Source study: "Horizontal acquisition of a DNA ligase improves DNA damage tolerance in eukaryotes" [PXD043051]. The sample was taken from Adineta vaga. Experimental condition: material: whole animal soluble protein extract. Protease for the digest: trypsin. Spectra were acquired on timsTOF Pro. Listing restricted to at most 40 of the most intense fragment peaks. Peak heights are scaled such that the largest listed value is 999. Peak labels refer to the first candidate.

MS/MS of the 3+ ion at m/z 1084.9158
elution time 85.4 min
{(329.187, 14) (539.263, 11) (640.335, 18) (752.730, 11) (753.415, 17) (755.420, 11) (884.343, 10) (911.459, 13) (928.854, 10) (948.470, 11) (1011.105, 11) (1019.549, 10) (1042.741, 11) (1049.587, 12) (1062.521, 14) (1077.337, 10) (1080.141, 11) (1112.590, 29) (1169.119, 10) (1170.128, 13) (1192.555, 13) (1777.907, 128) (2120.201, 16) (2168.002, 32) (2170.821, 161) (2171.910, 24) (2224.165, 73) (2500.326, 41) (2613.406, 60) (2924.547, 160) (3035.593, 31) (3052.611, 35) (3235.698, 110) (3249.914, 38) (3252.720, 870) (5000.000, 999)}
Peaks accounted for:
mz,ion
948.470,y8
1062.521,y9 +N
1777.907,y16
2224.165,y20
1112.590,y20++
1169.119,y21++ +I
2500.326,y22 +Y
2613.406,y23 +L
2924.547,y26 +PDV
3052.611,y27 +Q
329.187,b3 +SLQ
640.335,b6 +PDV
753.415,b7 +L
2120.201,b19
3035.593,y27-NH3
3252.720,precursor
Interpretation: SLQPDVLYIPHLVPPHSLLANPVNC[Carbamidomethyl]VMTK
Assignment confidence: 0.90
Molecular formula: C148H238N38O40S2
Calculated mass: 3251.7199 Da
Cleavages seen: 10 of 28
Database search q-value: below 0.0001
Order not shown by the fragments: S1-L2, P4-V6, P10-V13, P14-L19, P22-K29